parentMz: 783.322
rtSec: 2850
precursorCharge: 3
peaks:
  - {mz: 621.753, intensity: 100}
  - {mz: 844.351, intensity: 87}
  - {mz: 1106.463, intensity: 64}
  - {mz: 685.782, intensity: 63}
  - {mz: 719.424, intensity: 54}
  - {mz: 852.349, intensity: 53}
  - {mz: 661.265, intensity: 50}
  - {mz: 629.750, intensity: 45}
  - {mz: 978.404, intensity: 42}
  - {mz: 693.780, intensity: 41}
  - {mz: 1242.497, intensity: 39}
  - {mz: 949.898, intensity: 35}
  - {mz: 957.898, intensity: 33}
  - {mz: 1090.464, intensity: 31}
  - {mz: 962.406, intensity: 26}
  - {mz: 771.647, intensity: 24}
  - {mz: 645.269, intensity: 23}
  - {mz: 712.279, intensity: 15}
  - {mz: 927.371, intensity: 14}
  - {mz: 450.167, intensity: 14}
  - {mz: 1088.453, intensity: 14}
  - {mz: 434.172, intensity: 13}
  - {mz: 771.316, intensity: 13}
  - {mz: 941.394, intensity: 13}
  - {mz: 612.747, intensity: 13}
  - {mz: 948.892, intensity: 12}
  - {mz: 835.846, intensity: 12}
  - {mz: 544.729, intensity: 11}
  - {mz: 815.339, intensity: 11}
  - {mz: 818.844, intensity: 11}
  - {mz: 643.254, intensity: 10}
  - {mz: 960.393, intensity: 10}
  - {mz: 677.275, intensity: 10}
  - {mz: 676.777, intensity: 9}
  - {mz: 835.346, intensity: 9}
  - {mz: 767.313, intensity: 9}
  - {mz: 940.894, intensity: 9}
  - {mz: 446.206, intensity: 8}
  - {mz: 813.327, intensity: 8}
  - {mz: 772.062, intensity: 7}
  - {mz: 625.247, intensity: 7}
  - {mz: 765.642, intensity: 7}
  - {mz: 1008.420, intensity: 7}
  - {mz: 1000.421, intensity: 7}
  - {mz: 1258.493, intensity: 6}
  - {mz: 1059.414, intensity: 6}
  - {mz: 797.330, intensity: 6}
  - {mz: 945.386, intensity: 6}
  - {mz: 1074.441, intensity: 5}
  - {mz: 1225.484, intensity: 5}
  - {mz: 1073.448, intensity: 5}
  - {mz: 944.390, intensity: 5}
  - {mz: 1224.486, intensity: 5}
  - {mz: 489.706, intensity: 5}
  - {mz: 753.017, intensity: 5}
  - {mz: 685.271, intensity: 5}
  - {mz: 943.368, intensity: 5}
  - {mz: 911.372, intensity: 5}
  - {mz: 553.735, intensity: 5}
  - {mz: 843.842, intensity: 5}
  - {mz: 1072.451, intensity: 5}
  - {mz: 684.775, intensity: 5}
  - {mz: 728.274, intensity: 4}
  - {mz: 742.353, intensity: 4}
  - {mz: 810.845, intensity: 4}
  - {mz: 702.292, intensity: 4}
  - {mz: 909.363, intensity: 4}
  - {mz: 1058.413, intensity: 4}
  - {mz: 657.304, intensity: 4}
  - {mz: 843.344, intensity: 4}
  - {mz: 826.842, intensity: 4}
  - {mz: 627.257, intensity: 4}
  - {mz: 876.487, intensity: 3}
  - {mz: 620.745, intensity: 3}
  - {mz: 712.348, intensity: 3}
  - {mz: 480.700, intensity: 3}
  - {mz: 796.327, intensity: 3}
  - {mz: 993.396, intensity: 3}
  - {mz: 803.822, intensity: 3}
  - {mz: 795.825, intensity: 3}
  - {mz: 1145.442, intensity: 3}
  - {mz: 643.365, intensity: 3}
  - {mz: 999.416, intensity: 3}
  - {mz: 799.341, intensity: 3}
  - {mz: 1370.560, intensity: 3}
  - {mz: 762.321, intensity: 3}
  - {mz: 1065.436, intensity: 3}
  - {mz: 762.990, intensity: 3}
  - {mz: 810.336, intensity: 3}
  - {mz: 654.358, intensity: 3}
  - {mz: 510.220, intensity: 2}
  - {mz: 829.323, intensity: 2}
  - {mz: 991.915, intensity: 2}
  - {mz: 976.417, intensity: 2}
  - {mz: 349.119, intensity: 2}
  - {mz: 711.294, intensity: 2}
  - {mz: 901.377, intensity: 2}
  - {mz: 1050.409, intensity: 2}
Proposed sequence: NSM(+15.99)TPNPGYQPSMNTSDM(+15.99)MGR
Certainty: low
Other possibilities: NSM(+15.99)TPNPGYQPSMNTSDMM(+15.99)GR (very low)
Localization is not certain.
Measured neutral mass: 2346.944 Da
Peak labels (first sequence): 349.12: b3, 434.17: int SMNT, 446.21: int PGYQ, 450.17: b4, 510.22: y4, 612.75: y11-H2O(2+), 621.75: y11(2+), 625.25: y5, 643.25: b6-H2O, 657.30: int PNPGYQ, 661.27: b6, 676.78: y12-H2O(2+), 677.28: y12-NH3(2+), 685.78: y12(2+), 712.28: y6, 767.31: y13(2+), 795.83: y14(2+), 796.33: y14(2+) iso1, 797.33: b8-H2O, 813.33: y7, 815.34: b8, 835.35: y15-H2O(2+), 835.85: y15-NH3(2+), 844.35: y15(2+), 901.38: y16(2+), 909.36: y8-H2O, 927.37: y8, 940.89: y17-H2O(2+), 941.39: y17-NH3(2+), 949.90: y17(2+), 960.39: b9-H2O, 978.40: b9, 991.92: y18-NH3(2+), 1000.42: y18(2+), 1058.41: y9, 1065.44: y19-NH3(2+), 1088.45: b10-H2O, 1106.46: b10, 1145.44: y10, 1224.49: y11-H2O, 1225.48: y11-H2O iso1, 1242.50: y11, 1370.56: y12

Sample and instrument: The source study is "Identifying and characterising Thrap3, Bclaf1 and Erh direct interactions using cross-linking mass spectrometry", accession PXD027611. Derived from Mus musculus. Conditions of this sample: strain: mouse embryonic stem cells; material: nuclear extract; treatment: DSSO cross-linking; extract: anti-ARID1A immunoprecipitation, high-pH reversed-phase fractionated. The proteins had been digested by trypsin. MS instrument: Orbitrap Fusion Lumos | fragmentation: CID.